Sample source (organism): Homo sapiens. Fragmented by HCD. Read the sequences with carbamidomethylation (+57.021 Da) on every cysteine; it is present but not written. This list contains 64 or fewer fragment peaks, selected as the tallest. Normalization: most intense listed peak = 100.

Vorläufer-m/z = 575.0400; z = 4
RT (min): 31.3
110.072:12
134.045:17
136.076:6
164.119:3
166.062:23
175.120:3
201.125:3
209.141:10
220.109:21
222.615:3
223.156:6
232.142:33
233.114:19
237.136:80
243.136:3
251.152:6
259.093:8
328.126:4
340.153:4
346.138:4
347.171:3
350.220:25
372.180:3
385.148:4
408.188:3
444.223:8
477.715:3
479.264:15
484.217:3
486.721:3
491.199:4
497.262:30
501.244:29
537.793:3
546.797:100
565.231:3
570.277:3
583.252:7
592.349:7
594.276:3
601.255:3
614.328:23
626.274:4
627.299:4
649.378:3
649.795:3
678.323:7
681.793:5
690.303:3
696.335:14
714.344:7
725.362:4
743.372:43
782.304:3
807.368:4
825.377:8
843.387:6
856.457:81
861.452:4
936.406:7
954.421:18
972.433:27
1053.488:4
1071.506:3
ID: N(deam)FFSPLNPMRVHIEIGPDGR
ID confidence: toss-up
Competing matches: NFFSPLN(deam)PMRVHIEIGPDGR, long shot; NFFSPLNPMRVHIEIGPDGR isolated at M+1, long shot
Precursor neutral mass: 2296.131 Da
Explained peaks for the leading candidate: 110.072 immonium H | 175.120 y1+ | 209.141 VH-CO internal | 222.615 y4++ | 223.156 HI-CO internal | 232.142 y2+ | 237.136 VH internal | 243.136 IE internal | 251.152 HI internal | 347.171 y3+ | 350.220 VHI internal | 444.223 y4+ | 479.264 VHIE internal | 484.217 y5-NH3+ | 497.262 y9++ | 501.244 y5+ | 537.793 y10-H2O++ | 546.797 y10++ | 614.328 y6+ | 725.362 y7-H2O+ | 743.372 y7+ | 856.457 y8+